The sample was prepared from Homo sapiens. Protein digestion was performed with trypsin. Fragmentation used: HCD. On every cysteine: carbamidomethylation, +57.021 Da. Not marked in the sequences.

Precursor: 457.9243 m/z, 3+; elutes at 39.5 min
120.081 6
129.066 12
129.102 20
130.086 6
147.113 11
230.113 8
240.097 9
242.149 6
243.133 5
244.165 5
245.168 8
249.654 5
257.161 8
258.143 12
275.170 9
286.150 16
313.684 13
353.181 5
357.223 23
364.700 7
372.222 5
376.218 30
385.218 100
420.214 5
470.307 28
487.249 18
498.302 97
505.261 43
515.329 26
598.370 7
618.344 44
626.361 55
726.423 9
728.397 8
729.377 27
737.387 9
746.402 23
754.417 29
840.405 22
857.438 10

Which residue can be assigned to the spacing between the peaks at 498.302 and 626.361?
Observed difference: 128.059. Matching residue: glutamine (Q). Residue mass: 128.059.

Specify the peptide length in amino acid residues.
It contains 11 residues.

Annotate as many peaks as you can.
y1 +K 147.113 | y2 +Q 275.170 | y3 +T 376.218 | y4 +E 505.261 | y5 +L 618.344 | y6 +Q 746.402 | b2 +RE 286.150 | b3 +V 385.218 | b4 +L 498.302 | b4²⁺ 249.654 | b5 +Q 626.361 | b5²⁺ 313.684 | b6 +Q 754.417 | y1-H2O 129.102 | y1-NH3 130.086 | y2-H2O 257.161 | y2-NH3 258.143 | y4-H2O 487.249 | y6-H2O 728.397 | y6-NH3 729.377 | y6-H2O²⁺ 364.700 | y7-NH3 857.438 | b6-NH3 737.387 | a3 357.223 | a4 470.307 | a5 598.370 | a6 726.423 | int TQ 230.113 | int LQ 242.149 | int LE 243.133

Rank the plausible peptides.
1) REVLQQLETQK [high, 99%]

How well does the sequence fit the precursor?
-0.5 ppm, based on a calculated m/z of 457.9245.

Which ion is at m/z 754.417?
m/z 754.417 is labelled b6, which refers to the first 6 residues (REVLQQ), charge 1+.

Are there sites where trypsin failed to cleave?
The chain stayed uncut after R1, which makes 1.

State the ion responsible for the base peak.
The peak at m/z 385.218 is the ion b3, which here means the first 3 residues (REV), charge 1+.